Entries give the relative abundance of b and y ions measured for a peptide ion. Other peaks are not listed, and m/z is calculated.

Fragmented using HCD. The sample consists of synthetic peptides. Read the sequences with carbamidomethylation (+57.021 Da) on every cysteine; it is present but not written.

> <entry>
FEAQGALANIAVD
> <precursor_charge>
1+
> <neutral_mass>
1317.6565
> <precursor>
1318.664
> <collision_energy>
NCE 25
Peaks
[277.118,0.030] (b2)
[348.155,0.040] (b3)
[476.214,0.080] (b4)
[533.235,0.030] (b5)
[602.314,0.020] (y6)
[604.273,0.180] (b6)
[715.398,0.060] (y7)
[717.357,0.280] (b7)
[788.394,0.380] (b8)
[843.457,0.040] (y9)
[902.437,0.390] (b9)
[971.516,0.040] (y10)
[1015.521,1.000] (b10)
[1042.553,0.050] (y11)
[1086.558,0.380] (b11)
[1185.626,0.230] (b12)

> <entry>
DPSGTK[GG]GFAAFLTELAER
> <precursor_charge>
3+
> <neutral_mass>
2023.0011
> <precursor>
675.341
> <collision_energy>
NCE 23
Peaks
[175.119,0.060] (y1)
[304.162,0.070] (y2)
[359.690,0.090] (y6(2+))
[375.199,0.260] (y3)
[416.232,0.070] (y7(2+))
[458.188,0.070] (b5)
[488.283,0.210] (y4)
[489.766,0.080] (y8(2+))
[523.749,0.180] (b10(2+))
[597.283,0.350] (b11(2+))
[617.325,0.360] (y5)
[653.825,0.380] (b12(2+))
[704.349,0.200] (b13(2+))
[718.373,1.000] (y6)
[768.870,0.130] (b14(2+))
[825.412,0.100] (b15(2+))
[831.457,0.380] (y7)
[860.931,0.080] (b16(2+))
[975.453,0.100] (b9)
[978.525,0.180] (y8)
[1046.490,0.240] (b10)
[1049.563,0.090] (y9)
[1193.559,0.130] (b11)

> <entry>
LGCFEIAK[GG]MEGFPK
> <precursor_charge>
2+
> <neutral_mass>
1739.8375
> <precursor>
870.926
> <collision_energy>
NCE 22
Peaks
[244.166,0.930] (y2)
[331.143,0.280] (b3)
[391.234,0.250] (y3)
[448.255,0.300] (y4)
[478.212,0.110] (b4)
[577.298,0.170] (y5)
[607.254,0.450] (b5)
[705.858,0.120] (y11(2+))
[708.339,0.460] (y6)
[720.339,0.440] (b6)
[785.873,0.500] (y12(2+))
[791.376,0.170] (b7)
[814.384,0.520] (y13(2+))
[950.476,0.540] (y7)
[1021.514,1.000] (y8)
[1033.514,0.390] (b8)
[1134.598,0.620] (y9)
[1164.554,0.100] (b9)
[1263.640,0.300] (y10)
[1293.597,0.140] (b10)
[1410.709,0.170] (y11)
[1497.687,0.700] (b12)

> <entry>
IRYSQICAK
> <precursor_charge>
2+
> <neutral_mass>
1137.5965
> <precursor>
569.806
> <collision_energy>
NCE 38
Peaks
[147.113,0.310] (y1)
[218.150,0.250] (y2)
[270.192,0.080] (b2)
[324.677,0.070] (b5(2+))
[378.181,0.280] (y3)
[381.219,0.010] (b6(2+))
[433.256,0.020] (b3)
[491.265,0.050] (y4)
[513.263,0.020] (y8(2+))
[520.288,0.130] (b4)
[619.323,0.020] (y5)
[648.346,1.000] (b5)
[706.355,0.030] (y6)
[761.430,0.400] (b6)
[869.419,0.060] (y7)
[921.461,0.140] (b7)
[992.498,0.050] (b8)

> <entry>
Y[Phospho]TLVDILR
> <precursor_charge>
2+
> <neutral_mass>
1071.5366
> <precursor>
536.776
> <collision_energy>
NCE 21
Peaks
[175.119,0.120] (y1)
[288.203,0.190] (y2)
[345.085,0.370] (b2)
[364.737,0.060] (y6(2+))
[401.287,0.130] (y3)
[415.261,0.030] (y7(2+))
[458.169,0.310] (b3)
[516.314,1.000] (y4)
[557.237,0.290] (b4)
[615.382,0.760] (y5)
[672.264,0.060] (b5)
[728.466,0.750] (y6)
[785.348,0.070] (b6)
[829.514,0.050] (y7)
[898.432,0.050] (b7)

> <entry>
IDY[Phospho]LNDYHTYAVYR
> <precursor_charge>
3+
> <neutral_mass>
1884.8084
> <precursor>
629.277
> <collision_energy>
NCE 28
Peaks
[175.119,0.060] (y1)
[229.118,0.130] (b2)
[338.182,0.070] (y2)
[437.251,0.050] (y3)
[455.233,0.070] (y7(2+))
[472.148,0.190] (b3)
[508.288,0.090] (y4)
[536.764,0.140] (y8(2+))
[557.716,0.030] (b8(2+))
[585.232,0.010] (b4)
[594.278,0.050] (y9(2+))
[608.240,0.010] (b9(2+))
[651.299,0.190] (y10(2+))
[671.351,0.190] (y5)
[707.841,0.170] (y11(2+))
[725.290,0.010] (b11(2+))
[772.399,0.280] (y6)
[814.302,0.060] (b6)
[829.356,0.430] (y12(2+))
[886.869,1.000] (y13(2+))
[909.458,0.140] (y7)
[1072.521,0.080] (y8)
[1187.548,0.030] (y9)
[1301.591,0.030] (y10)

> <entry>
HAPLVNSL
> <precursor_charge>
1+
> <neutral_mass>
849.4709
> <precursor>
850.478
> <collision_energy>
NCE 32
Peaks
[209.103,0.580] (b2)
[219.134,0.050] (y2)
[333.177,0.060] (y3)
[419.240,0.240] (b4)
[432.245,0.100] (y4)
[518.309,0.190] (b5)
[632.352,0.100] (b6)
[642.382,1.000] (y6)
[713.419,0.110] (y7)
[719.383,0.070] (b7)

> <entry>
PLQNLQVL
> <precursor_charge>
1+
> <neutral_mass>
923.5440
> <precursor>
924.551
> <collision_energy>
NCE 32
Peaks
[132.102,0.030] (y1)
[211.144,0.240] (b2)
[339.203,0.980] (b3)
[359.229,0.050] (y3)
[453.246,1.000] (b4)
[566.330,0.930] (b5)
[694.388,0.600] (b6)
[714.414,0.030] (y6)
[793.457,0.260] (b7)

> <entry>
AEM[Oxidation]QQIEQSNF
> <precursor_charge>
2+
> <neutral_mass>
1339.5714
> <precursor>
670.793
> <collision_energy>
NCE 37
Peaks
[166.086,0.500] (y1)
[201.087,0.370] (b2)
[280.129,0.280] (y2)
[348.122,0.690] (b3)
[367.161,0.090] (y3)
[476.181,0.540] (b4)
[495.220,0.030] (y4)
[604.240,1.000] (b5)
[717.324,0.370] (b6)
[846.366,0.100] (b7)

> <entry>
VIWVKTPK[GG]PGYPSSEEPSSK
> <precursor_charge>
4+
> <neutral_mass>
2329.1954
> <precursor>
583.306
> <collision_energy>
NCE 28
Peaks
[147.113,0.110] (y1)
[209.618,0.070] (y4(2+))
[213.160,0.770] (b2)
[234.145,0.080] (y2)
[321.177,0.050] (y3)
[382.177,0.040] (y7(2+))
[399.239,0.210] (b3)
[418.230,0.710] (y4)
[474.219,1.000] (y9(2+))
[498.307,0.060] (b4)
[547.272,0.300] (y5)
[555.751,0.040] (y10(2+))
[632.788,0.350] (y12(2+))
[638.332,0.050] (b16(3+))
[644.662,0.040] (y17(3+))
[676.315,0.300] (y6)
[706.688,0.390] (y18(3+))
[727.450,0.060] (b6)
[753.857,0.190] (y13(2+))
[763.347,0.610] (y7)
[802.384,0.180] (y14(2+))
[850.379,0.490] (y8)
[852.907,0.100] (y15(2+))
[916.955,0.250] (y16(2+))
[947.432,0.810] (y9)
[966.489,0.090] (y17(2+))
[1264.569,0.130] (y12)